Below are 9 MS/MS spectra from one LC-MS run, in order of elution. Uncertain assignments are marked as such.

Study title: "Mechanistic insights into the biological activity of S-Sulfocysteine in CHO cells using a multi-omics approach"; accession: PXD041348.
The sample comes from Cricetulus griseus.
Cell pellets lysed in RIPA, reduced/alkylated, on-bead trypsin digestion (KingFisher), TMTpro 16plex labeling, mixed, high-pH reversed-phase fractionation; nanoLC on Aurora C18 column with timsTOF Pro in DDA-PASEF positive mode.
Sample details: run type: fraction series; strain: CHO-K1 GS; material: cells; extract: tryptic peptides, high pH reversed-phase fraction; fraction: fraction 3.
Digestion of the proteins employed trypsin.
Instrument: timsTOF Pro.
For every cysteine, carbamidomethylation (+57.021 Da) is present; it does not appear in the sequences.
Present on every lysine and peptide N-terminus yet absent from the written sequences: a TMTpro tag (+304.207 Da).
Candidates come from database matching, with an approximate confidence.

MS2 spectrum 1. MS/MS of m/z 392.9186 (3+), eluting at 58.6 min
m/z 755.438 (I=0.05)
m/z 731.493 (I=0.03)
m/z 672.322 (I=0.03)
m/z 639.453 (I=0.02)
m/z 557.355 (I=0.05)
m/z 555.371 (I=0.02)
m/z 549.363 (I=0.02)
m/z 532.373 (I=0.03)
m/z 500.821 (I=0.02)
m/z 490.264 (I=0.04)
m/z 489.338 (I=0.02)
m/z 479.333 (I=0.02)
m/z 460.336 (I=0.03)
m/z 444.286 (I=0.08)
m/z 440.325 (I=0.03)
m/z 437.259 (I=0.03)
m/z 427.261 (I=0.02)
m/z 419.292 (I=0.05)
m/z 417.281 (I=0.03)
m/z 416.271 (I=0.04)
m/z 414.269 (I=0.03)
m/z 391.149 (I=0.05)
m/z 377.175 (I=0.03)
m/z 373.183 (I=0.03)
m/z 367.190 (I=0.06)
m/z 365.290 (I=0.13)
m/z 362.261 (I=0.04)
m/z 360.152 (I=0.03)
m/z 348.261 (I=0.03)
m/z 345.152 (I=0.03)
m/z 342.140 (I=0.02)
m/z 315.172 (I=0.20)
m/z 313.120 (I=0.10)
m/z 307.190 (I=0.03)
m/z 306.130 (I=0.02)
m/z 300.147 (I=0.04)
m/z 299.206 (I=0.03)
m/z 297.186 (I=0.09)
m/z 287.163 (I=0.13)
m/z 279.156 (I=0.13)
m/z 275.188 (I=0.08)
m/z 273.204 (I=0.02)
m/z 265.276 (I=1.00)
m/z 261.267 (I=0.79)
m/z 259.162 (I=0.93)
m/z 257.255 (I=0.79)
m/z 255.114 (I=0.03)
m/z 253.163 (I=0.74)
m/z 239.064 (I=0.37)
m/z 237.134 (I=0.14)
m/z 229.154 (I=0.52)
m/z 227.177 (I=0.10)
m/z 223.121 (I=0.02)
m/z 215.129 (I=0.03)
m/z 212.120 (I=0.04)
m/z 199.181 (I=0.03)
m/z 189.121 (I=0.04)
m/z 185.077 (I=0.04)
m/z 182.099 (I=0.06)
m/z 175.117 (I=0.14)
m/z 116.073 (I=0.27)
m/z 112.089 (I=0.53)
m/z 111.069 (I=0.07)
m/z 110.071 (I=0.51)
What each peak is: no ion series assigned
Possible sequences: unassigned

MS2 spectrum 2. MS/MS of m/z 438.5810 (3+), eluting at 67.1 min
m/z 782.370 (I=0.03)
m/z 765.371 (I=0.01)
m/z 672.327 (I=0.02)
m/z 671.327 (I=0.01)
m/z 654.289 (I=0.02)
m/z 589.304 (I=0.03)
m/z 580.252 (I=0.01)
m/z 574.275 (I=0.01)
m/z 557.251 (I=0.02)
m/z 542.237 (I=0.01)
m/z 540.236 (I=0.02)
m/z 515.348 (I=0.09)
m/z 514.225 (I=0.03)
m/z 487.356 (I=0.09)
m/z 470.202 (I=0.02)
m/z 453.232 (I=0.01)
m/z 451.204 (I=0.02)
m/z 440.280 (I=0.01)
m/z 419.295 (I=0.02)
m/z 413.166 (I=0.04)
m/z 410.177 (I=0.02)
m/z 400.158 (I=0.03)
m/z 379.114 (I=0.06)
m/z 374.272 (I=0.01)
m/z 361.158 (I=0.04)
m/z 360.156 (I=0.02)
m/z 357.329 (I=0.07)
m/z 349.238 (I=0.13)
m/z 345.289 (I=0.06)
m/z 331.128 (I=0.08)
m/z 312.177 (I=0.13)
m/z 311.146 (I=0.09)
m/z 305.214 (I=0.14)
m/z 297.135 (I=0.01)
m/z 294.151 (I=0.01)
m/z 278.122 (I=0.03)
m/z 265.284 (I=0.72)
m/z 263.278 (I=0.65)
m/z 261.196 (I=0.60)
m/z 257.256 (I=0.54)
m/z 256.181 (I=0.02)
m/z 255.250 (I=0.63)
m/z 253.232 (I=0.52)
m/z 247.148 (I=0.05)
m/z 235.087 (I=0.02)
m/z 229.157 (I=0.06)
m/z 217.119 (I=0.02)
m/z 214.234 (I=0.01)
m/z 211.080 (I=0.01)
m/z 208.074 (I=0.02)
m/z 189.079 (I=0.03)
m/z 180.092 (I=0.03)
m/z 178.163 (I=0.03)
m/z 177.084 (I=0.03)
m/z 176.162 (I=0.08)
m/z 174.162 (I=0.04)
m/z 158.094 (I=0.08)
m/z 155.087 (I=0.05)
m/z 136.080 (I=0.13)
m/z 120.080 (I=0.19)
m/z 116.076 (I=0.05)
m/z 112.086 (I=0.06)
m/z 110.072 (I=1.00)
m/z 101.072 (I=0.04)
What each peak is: 101.072 Q immonium; 110.072 H immonium; 112.086 R-NH3 immonium; 120.080 F immonium; 158.094 y(1)-NH3; 305.214 intact tag; 312.177 y(2); 360.156 PFD internal; 374.272 a(1); 410.177 y(3)-NH3; 487.356 a(2); 515.348 b(2); 557.251 y(4)-NH3; 574.275 y(4); 654.289 y(5)-NH3; 671.327 y(5); 782.370 y(6)-NH3
Possible sequences: {"PIQPFDHR": 0.50}

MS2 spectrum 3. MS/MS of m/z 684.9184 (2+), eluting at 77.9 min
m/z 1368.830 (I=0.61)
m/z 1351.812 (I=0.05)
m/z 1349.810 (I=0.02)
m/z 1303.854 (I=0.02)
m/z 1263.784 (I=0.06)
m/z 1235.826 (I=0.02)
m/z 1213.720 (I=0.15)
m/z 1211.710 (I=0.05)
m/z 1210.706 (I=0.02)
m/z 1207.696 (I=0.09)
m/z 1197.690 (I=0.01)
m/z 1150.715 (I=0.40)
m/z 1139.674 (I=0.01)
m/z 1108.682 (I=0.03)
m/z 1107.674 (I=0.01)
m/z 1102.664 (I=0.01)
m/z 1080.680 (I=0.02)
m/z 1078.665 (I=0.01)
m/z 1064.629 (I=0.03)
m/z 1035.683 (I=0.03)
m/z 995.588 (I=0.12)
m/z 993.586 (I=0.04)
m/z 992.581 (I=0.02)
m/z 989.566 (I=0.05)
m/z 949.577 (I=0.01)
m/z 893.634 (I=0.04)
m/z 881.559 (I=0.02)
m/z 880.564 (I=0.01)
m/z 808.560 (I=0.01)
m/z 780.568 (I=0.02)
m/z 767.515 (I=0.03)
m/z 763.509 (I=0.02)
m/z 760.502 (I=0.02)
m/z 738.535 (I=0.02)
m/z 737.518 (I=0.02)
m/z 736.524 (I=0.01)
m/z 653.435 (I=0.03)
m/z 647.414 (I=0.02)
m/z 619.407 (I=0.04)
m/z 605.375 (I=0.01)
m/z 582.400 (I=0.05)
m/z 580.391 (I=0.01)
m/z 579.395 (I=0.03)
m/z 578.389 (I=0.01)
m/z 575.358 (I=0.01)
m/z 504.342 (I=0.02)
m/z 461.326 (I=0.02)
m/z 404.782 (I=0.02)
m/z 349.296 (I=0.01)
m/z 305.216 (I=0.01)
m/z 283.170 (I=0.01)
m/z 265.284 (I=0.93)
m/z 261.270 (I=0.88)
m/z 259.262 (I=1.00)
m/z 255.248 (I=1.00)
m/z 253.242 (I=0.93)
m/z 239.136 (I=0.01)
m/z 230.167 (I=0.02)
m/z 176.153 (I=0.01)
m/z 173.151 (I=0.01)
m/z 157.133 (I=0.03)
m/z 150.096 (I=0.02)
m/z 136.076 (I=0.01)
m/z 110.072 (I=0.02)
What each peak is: 305.216 intact tag; 737.518 b(1); 780.568 a(2); 808.560 b(2); 893.634 a(3); 1035.683 b(4); 1150.715 b(5); 1263.784 b(6); 1368.830 precursor
Possible sequences: {"KALNDIS": 0.65}

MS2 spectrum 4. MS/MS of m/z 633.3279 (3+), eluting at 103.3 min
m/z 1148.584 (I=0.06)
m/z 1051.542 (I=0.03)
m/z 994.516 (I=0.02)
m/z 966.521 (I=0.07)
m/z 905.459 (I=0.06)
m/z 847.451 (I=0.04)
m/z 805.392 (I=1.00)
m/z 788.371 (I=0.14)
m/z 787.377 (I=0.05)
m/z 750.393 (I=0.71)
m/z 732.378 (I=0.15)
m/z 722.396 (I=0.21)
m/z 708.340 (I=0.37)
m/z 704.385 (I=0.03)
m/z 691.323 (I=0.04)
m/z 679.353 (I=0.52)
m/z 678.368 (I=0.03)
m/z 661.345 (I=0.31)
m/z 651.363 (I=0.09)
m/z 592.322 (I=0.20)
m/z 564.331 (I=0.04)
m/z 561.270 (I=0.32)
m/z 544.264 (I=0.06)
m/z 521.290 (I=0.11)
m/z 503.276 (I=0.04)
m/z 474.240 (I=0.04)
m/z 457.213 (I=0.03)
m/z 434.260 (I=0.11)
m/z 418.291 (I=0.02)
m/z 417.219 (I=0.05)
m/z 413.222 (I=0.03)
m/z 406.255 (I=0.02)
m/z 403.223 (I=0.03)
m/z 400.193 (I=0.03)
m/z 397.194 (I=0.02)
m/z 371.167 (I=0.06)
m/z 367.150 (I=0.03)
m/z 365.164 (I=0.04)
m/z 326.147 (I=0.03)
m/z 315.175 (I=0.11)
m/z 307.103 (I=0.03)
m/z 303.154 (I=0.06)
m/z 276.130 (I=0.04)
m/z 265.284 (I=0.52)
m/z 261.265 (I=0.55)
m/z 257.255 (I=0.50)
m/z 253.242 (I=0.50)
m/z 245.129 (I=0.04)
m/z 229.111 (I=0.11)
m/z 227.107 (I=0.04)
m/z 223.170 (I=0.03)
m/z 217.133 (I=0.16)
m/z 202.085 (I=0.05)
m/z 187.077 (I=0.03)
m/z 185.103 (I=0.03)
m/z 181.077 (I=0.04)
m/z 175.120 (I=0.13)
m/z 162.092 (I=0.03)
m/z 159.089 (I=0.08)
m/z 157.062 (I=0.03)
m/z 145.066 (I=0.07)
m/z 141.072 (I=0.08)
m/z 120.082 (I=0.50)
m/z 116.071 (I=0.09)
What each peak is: 120.082 F immonium; 175.120 y(1); 217.133 PF-CO internal; 229.111 y(5)-NH3++; 245.129 PF internal; 400.193 y(4)-NH3; 406.255 a(1); 417.219 y(4); 434.260 b(1); 457.213 y(5)-NH3; 474.240 y(5); 503.276 b(2)-H2O; 521.290 b(2); 561.270 y(6); 564.331 a(3); 592.322 b(3); 651.363 a(4); 661.345 b(4)-H2O; 679.353 b(4); 691.323 y(7)-NH3; 708.340 y(7); 722.396 a(5); 732.378 b(5)-H2O; 750.393 b(5); 787.377 y(8)-H2O; 788.371 y(8)-NH3; 805.392 y(8); 847.451 b(6); 966.521 a(7); 994.516 b(7); 1051.542 y(10); 1148.584 y(11)
Possible sequences: {"ESASAPFVPFSGGGQR": 0.99}
PTMs: only the fixed ones; Mass error: -1.9 ppm; Stretches of unproven order: G13-Q15

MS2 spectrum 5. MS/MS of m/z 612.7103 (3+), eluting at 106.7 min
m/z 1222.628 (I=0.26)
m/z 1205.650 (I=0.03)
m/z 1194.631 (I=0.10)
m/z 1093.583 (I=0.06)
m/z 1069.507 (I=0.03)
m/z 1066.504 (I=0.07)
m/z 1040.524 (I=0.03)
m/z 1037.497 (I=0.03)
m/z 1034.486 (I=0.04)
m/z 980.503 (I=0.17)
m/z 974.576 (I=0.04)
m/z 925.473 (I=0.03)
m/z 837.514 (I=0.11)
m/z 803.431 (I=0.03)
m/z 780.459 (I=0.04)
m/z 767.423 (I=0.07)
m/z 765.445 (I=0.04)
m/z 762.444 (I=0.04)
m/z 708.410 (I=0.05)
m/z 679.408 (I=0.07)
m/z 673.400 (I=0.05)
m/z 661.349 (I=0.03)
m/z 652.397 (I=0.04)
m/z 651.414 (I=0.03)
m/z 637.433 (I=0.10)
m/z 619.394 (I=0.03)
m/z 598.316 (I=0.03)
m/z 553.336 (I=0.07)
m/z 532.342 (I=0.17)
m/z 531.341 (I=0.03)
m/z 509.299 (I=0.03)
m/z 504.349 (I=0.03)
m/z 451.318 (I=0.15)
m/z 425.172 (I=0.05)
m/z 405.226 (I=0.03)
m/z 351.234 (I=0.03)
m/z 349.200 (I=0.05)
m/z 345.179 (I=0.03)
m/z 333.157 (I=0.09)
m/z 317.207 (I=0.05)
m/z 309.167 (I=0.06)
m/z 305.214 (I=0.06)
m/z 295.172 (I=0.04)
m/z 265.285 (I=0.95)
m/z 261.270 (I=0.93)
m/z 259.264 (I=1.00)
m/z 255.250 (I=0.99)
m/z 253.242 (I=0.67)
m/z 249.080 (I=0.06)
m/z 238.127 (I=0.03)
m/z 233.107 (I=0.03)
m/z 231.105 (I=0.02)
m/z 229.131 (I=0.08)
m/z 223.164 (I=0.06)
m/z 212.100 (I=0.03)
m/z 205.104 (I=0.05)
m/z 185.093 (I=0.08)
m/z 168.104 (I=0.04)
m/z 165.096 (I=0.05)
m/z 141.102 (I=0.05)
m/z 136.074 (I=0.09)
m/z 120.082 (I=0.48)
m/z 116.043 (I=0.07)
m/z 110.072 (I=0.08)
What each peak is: no ion series assigned
Possible sequences: unidentified

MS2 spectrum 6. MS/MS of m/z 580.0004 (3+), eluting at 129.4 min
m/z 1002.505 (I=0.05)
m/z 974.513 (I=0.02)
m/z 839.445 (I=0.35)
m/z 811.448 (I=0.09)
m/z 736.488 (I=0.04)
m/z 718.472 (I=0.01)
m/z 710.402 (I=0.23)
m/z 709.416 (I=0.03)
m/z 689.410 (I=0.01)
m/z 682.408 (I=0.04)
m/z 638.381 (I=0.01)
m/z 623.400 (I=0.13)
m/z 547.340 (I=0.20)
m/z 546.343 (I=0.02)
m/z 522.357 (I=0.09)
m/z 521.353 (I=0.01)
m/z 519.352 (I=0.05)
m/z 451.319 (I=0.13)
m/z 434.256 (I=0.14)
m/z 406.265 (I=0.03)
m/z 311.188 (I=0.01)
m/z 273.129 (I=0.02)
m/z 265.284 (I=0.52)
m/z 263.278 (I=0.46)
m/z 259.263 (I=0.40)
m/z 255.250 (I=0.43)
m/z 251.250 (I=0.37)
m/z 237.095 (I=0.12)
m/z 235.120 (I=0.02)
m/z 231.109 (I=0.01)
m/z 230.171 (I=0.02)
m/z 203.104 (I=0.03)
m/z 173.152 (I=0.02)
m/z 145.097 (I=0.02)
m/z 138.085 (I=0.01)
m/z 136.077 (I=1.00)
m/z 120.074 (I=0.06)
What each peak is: 136.077 Y immonium; 406.265 a(1); 434.256 b(1); 451.319 y(1); 522.357 y(2); 547.340 b(2); 623.400 y(3); 682.408 a(3); 710.402 b(3); 718.472 y(4)-H2O; 736.488 y(4); 811.448 a(4); 839.445 b(4); 974.513 a(5); 1002.505 b(5)
Possible sequences: {"ELYEYLTAK": 0.99}
PTMs: only the fixed ones; Mass error: -3.0 ppm; Stretches of unproven order: none

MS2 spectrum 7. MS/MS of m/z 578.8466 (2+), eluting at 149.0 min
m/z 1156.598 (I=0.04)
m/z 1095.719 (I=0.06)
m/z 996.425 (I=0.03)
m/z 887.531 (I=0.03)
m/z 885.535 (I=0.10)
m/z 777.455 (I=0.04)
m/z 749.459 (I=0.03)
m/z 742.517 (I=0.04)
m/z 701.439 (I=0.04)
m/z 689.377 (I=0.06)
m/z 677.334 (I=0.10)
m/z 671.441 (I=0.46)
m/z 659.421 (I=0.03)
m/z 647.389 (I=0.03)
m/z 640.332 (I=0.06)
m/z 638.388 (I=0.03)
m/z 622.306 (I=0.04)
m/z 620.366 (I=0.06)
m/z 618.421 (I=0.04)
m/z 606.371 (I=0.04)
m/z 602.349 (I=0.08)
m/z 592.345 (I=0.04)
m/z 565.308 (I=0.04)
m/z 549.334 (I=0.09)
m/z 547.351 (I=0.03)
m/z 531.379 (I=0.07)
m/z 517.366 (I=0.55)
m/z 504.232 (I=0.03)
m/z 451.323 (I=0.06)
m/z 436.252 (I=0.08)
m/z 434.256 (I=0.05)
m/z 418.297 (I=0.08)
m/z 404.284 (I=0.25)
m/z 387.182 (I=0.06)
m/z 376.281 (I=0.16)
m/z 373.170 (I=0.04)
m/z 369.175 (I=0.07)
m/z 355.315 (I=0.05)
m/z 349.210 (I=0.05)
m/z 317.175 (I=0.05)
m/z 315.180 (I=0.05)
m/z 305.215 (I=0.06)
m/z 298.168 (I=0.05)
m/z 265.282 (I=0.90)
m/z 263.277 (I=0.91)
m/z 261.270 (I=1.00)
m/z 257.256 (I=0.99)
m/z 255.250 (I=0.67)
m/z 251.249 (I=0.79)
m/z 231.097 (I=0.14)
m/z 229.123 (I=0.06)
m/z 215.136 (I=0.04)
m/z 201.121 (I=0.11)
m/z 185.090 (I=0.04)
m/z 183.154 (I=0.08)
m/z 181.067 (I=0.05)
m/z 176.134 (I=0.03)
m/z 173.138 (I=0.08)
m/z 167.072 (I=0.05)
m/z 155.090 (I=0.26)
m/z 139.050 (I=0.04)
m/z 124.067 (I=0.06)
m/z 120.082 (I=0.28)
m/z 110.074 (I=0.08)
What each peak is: no ion series assigned
Possible sequences: unassigned

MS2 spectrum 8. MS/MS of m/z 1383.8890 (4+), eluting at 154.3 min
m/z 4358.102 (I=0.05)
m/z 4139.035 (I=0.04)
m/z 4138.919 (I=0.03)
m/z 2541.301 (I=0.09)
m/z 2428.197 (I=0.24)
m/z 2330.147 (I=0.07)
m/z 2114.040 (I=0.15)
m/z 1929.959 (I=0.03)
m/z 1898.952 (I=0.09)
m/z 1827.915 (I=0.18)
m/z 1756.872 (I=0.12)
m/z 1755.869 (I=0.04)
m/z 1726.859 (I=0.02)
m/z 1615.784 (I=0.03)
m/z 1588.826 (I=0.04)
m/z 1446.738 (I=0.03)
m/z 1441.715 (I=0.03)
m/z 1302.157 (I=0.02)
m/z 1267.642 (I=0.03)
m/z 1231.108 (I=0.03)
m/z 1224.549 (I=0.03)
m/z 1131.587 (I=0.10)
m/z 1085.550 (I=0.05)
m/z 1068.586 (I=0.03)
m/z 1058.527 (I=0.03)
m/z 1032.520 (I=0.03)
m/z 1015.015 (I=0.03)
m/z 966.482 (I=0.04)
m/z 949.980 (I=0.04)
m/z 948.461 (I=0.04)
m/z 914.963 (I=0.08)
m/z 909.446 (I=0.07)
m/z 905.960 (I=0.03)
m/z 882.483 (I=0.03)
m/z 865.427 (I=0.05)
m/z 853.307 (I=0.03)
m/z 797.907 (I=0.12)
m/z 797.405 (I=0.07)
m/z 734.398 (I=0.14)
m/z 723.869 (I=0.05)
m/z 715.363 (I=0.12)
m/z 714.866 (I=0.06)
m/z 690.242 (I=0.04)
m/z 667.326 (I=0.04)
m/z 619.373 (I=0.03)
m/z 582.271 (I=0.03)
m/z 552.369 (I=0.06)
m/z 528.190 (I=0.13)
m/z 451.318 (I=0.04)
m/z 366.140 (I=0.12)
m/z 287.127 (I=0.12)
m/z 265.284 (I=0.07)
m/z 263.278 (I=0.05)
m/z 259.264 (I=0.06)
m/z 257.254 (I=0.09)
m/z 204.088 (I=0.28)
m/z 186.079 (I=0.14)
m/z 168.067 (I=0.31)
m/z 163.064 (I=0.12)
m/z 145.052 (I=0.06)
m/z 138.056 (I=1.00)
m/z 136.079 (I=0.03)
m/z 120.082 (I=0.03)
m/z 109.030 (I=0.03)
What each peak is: no ion series assigned
Possible sequences: no reliable match

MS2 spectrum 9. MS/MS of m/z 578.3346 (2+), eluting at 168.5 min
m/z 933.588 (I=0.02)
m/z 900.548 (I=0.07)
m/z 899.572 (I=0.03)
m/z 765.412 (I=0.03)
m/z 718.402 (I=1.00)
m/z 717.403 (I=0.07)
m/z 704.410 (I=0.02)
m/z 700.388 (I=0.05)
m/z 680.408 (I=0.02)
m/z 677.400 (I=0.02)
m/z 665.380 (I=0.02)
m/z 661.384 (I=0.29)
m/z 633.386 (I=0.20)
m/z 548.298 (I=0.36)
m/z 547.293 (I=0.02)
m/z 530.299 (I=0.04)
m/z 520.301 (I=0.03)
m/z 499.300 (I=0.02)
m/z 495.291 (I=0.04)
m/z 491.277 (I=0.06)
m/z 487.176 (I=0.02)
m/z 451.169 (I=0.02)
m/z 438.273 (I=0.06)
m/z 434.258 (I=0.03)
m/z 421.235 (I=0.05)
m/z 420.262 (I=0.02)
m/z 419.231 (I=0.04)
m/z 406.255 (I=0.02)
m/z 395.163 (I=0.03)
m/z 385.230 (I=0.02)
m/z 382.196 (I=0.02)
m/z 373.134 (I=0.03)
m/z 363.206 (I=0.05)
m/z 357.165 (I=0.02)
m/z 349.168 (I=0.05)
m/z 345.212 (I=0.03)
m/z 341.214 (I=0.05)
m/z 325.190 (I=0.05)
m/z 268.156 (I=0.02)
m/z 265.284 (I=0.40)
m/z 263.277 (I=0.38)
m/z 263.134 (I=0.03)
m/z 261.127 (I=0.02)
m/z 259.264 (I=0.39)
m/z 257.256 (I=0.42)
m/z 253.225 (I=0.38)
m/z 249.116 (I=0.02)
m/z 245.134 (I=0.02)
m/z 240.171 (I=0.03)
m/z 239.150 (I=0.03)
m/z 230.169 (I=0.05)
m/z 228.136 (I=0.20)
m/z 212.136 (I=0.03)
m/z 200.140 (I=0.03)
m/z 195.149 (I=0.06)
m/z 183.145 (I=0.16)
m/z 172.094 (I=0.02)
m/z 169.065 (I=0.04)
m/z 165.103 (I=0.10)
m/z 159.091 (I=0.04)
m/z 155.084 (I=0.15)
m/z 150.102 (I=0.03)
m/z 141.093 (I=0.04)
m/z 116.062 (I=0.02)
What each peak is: no ion series assigned
Possible sequences: not identified